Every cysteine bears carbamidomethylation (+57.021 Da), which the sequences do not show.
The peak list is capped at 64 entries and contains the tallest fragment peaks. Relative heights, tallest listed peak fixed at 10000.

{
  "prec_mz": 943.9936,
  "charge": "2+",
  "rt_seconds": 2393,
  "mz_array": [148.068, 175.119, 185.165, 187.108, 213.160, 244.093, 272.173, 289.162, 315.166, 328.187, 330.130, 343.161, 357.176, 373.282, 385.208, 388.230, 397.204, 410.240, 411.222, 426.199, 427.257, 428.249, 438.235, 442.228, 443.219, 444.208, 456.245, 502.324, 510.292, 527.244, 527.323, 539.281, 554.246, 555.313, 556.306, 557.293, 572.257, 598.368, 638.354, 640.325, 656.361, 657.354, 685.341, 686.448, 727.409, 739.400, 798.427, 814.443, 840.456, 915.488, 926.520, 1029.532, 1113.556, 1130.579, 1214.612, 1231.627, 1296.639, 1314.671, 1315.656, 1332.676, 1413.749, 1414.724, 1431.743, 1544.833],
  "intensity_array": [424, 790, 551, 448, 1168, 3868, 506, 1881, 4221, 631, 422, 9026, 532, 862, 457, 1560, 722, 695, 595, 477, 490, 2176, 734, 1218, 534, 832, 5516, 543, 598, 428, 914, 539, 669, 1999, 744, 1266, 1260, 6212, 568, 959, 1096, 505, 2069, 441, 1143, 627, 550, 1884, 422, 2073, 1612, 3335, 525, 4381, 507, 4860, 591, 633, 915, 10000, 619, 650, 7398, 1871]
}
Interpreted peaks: 175.12: y1 +R, 289.16: y2 +N, 388.23: y3 +V, 598.37: y5 +PI, 727.41: y6 +E, 814.44: y7 +S, 915.49: y8 +T, 1029.53: y9 +N, 1130.58: y10 +T, 1231.63: y11 +T, 1332.68: y12 +T, 1431.74: y13 +V, 1544.83: y14 +I, 244.09: b3 +GAD, 343.16: b4 +V, 456.25: b5 +I, 555.31: b6 +V, 656.36: b7 +T, 1113.56: y10-NH3, 1314.67: y12-H2O, 1315.66: y12-NH3, 1414.72: y13-NH3, 438.24: b5-H2O, 638.35: b7-H2O, 739.40: b8-H2O, 315.17: a4, 428.25: a5, 185.17: int. VI-CO, 213.16: int. VI, 328.19: int. DVI, 427.26: int. DVIV
Sequence: GADVIVTTTNTSEPIVNR, near certain, 99%
Modified residues: none
Chemical formula: C79H135N23O30
Calculated monoisotopic mass: 1885.9745 Da
Bonds covered: 14 of 17
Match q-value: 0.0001
Source protein: Ketimine reductase mu-crystallin (PSYICH_LOCUS1507, A0A9P0CHL8)
Residues the ladder does not order: G1-D3, P14-I15

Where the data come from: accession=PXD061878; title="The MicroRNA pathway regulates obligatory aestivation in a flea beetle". The origin of the sample is Psylliodes chrysocephalus. Recorded for this sample: material: whole body, adult females (pool of 4). The peptides result from digestion with trypsin. Instrument: Q Exactive, HCD.